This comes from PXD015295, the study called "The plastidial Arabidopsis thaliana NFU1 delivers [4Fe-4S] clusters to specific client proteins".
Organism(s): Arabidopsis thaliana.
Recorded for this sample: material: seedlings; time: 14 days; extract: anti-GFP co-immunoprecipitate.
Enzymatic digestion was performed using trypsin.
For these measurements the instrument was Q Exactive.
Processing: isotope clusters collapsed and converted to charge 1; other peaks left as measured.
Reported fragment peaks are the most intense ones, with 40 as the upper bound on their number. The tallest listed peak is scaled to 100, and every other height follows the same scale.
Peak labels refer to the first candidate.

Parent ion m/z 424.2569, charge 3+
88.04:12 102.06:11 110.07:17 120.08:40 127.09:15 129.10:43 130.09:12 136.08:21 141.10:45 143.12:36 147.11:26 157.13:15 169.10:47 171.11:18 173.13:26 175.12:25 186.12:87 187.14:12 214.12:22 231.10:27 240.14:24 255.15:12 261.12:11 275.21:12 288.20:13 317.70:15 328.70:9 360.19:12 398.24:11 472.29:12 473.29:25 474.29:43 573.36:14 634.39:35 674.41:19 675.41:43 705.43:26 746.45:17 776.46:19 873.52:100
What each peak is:
y1-H2O: 129.10
y1-NH3: 130.09
imm. Y: 136.08
y1: 147.11
a2: 186.12
b2: 214.12
APA internal: 240.14
y2: 275.21
y5 2+: 317.70
PYV internal: 360.19
b4: 398.24
y5: 634.39
y6: 705.43
y7: 776.46
y8: 873.52
Candidates, best first: {"NVLAPAAPYVKK": "firm, 99%"}
Modified residues: none
Theoretical neutral mass: 1269.7445 Da
Precursor mass error: +3.4 ppm
Backbone bonds with an ion: 7 of 11
Observed mass: 1269.749 Da
Order not shown by the fragments: N1-V2, L3-A4, P8-V10